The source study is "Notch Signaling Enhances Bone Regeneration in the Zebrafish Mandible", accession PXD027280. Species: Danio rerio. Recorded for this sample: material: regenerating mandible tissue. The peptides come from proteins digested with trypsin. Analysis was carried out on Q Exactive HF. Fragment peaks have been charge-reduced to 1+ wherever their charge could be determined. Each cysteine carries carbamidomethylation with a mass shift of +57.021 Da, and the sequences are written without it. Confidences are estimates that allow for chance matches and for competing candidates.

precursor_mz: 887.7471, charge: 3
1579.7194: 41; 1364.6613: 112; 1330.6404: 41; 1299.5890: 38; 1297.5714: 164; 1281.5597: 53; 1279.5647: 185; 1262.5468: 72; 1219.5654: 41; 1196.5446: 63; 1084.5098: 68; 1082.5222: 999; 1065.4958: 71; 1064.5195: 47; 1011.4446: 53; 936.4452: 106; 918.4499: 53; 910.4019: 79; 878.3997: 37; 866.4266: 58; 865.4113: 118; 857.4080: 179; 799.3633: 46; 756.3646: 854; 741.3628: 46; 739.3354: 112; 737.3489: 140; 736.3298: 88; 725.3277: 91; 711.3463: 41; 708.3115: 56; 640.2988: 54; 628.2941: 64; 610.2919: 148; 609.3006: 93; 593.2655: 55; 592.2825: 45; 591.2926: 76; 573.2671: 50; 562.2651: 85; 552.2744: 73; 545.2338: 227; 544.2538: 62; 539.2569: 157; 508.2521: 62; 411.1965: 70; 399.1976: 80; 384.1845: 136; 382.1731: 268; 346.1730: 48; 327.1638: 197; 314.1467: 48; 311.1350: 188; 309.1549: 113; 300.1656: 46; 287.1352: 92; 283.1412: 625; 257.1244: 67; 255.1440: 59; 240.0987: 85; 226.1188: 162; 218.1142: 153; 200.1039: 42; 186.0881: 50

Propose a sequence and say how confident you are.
{"QQAAYYGQTGQTPGQPGATPQGQQAQ": "99%"}

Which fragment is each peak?
186.0881 (int. GQ); 200.1039 (y2-H2O); 218.1142 (y2); 226.1188 (int. QP); 240.0987 (b2-NH3); 257.1244 (b2); 283.1412 (int. PGQ); 287.1352 (int. GQT); 300.1656 (a3); 311.1350 (b3-NH3); 314.1467 (int. QGQ); 346.1730 (y3); 382.1731 (b4-NH3); 399.1976 (b4); 411.1965 (int. PQGQ); 508.2521 (int. PGQPGA); 539.2569 (int. PQGQQ); 544.2538 (b5-H2O); 545.2338 (b5-NH3); 552.2744 (int. PGATPQ); 562.2651 (b5); 610.2919 (int. PQGQQA); 708.3115 (b6-NH3); 725.3277 (b6); 739.3354 (y7-NH3); 756.3646 (y7); 857.4080 (y8); 910.4019 (b8); 1011.4446 (b9); 1064.5195 (y11-H2O); 1065.4958 (y11-NH3); 1082.5222 (y11); 1196.5446 (b11); 1279.5647 (b12-H2O); 1297.5714 (b12); 1364.6613 (y14); 1579.7194 (b15)

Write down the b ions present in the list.
b2, b4, b5, b6, b8, b9, b11, b12 and b15.

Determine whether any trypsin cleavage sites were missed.
No.

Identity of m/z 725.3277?
The ion at m/z 725.3277 is b6, corresponding to the first 6 residues (QQAAYY), charge 1+.

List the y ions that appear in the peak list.
y2, y3, y7, y8, y11 and y14.